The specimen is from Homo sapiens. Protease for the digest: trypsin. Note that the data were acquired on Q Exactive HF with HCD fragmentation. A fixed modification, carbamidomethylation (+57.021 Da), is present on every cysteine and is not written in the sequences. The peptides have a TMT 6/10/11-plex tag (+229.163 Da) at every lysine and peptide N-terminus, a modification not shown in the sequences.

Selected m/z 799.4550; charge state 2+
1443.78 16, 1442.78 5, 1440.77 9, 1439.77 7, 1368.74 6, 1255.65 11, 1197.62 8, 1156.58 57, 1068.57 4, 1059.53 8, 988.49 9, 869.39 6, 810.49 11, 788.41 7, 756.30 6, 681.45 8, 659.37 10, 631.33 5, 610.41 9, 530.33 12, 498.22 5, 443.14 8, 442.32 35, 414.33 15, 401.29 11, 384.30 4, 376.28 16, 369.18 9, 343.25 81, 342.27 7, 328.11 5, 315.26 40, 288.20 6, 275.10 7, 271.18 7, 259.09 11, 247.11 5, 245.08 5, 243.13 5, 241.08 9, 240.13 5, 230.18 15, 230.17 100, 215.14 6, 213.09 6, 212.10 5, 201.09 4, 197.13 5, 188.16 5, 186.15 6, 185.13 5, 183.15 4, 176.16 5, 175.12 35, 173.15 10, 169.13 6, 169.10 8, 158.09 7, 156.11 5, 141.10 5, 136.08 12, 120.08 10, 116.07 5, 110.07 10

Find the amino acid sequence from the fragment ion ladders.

From precursor m/z 799.4550 and charge 2+, the neutral mass comes to 1596.895 Da.

y ladder (C-terminus first), start = water + proton (19.018):
y1 175.12: +156.10 = R
y2 288.20: +113.08 = L/I
y3 401.29: +113.09 = L/I
y4 530.33: +129.04 = E
y5 659.37: +129.04 = E
y6 788.41: +129.04 = E
y8 988.49: +200.08 = tentatively A + E, order unknown
y9 1059.53: +71.04 = A
y10 1156.58: +97.05 = P
y11 1255.65: +99.07 = V
Subtracting the last y ion from MH+: 342.25 = L/I with the terminal +229.16

From a start of one proton (1.007), the b ions read from the N-terminal end:
b1 343.25: +342.24 = L/I with the terminal +229.16
b2 442.32: +99.07 = V
b4 610.41: +168.09 = tentatively A + P, order unknown
b5 681.45: +71.04 = A
b6 810.49: +129.04 = E
b8 1068.57: +258.08 = a gap consistent with E + E
b9 1197.62: +129.05 = E
From the end of the b ladder to the whole peptide (MH+, less water): 382.27 = a gap (residues unknown)

It matches LVPAAEEEELLR, which is 1596.893 Da by calculation. The steps do not tell L from I, so the letters chosen there are not shown by the ladders.

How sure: 0.99
Fragment annotation:
- y1, 175.12
- y2, 288.20
- y3, 401.29
- y4, 530.33
- y5, 659.37
- y6, 788.41
- y8, 988.49
- y9, 1059.53
- y10, 1156.58
- y11, 1255.65
- b1, 343.25
- b2, 442.32
- b4, 610.41
- b5, 681.45
- b6, 810.49
- b8, 1068.57
- b9, 1197.62
- y1-NH3, 158.09
- y2-NH3, 271.18
- a1, 315.26
- a2, 414.33
- int PA-CO, 141.10
- int PA, 169.10
- int VP-CO, 169.13
- int VP, 197.13
- int AE, 201.09
- int EL-CO, 215.14
- int PAA, 240.13
- int EE-H2O, 241.08
- int EL, 243.13
- int EE, 259.09
- int PAAE, 369.18
- int PAAEE, 498.22
- tag ion, 230.17